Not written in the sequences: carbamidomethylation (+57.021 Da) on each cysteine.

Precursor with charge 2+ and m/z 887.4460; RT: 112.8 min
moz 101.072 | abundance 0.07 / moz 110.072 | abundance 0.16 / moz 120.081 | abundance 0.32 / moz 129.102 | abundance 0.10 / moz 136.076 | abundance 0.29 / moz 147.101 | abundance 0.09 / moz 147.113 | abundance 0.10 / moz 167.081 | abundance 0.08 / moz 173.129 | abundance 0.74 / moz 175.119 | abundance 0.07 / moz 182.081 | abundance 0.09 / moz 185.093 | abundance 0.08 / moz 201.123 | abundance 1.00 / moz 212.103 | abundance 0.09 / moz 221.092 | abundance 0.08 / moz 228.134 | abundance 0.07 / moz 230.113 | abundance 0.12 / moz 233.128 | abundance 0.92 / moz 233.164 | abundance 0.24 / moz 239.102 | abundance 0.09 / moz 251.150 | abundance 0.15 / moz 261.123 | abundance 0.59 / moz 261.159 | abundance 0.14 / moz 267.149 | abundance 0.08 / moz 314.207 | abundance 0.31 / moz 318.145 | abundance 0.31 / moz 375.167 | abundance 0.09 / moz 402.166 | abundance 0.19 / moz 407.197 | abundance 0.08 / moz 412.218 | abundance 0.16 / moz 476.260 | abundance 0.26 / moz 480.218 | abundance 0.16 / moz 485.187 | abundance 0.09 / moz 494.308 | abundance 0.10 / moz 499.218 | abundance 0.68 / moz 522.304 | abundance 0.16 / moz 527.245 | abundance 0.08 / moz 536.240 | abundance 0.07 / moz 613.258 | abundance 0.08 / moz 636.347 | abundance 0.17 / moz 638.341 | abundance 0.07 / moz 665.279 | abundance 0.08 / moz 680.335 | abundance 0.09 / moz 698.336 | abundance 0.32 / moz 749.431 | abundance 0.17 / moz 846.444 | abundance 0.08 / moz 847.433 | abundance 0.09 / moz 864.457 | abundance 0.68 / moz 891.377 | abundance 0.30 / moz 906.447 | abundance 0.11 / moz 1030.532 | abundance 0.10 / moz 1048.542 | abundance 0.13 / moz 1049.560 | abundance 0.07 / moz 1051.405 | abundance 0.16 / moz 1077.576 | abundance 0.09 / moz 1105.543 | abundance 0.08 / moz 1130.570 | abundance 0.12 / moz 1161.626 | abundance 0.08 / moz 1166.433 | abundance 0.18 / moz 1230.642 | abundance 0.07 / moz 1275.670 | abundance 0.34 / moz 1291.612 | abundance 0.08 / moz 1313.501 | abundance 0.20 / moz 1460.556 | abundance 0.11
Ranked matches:
- LASLHNLDPSLNPYGY: confident, 98%
Calculated mass: 1772.8733 Da
Mass error: +2.3 ppm
Explained intensity: 36%
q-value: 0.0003
Species: Chlamydomonas reinhardtii
Precursor neutral mass: 1772.877 Da
Stretches of unproven order: L1-H5, P9-S10
Peak annotations: 182.08: y1, 239.10: y2, 402.17: y3, 499.22: y4, 613.26: y5, 522.30: b5, 636.35: b6, 749.43: b7, 864.46: b8, 1048.54: b10, 1161.63: b11, 1275.67: b12, 638.34: b12++, 221.09: y2-H2O, 846.44: b8-H2O, 847.43: b8-NH3, 1030.53: b10-H2O, 494.31: a5, 318.15: int(PYG), 375.17: int(NPY), 412.22: int(PSLN), 480.22: int(HNLD), 110.07: H immonium, 136.08: Y immonium

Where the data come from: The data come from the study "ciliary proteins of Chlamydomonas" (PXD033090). The analysed material came from Chlamydomonas reinhardtii. The sample: strain: 21gr (CC-1690, mt+); genotype: wild type; material: cilia. Proteolysis was carried out with trypsin. The spectra come from Q Exactive HF, and fragmentation was by HCD.